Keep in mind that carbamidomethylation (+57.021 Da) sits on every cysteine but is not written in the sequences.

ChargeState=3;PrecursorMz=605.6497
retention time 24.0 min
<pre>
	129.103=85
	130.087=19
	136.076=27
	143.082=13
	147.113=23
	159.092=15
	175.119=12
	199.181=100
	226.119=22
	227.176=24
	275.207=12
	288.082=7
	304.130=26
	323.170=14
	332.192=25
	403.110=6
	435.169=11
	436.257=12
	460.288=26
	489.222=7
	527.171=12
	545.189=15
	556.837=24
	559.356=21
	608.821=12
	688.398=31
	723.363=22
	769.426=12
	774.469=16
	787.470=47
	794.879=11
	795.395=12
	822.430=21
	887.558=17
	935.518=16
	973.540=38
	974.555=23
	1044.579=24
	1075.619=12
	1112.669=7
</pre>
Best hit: IIAADN(deam)GDAWVEVKGQK
How sure: 85%
Modifications: deamidation on N6
Formula: C80H127N21O27
Precursor error: +3.4 ppm
Bond coverage: 10 of 16
Neutral mass: 1813.927 Da
Order not shown by the fragments: A3-N6, G7-D8, G15-Q16
Assignments: y1-H2O = 129.103; y1-NH3 = 130.087; int(AA) = 143.082; y1 = 147.113; W immonium = 159.092; a2 = 199.181; b2 = 227.176; int(DN(deam)G) = 288.082; y3 = 332.192; int(DN(deam)GD) = 403.110; y4 = 460.288; y5 = 559.356; y11 2+ = 608.821; y6 = 688.398; y7 = 787.470; y15 2+ = 794.879; y8 = 973.540; y9 = 1044.579

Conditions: The sample was digested using trypsin. Fragmentation: HCD; instrument: Q Exactive.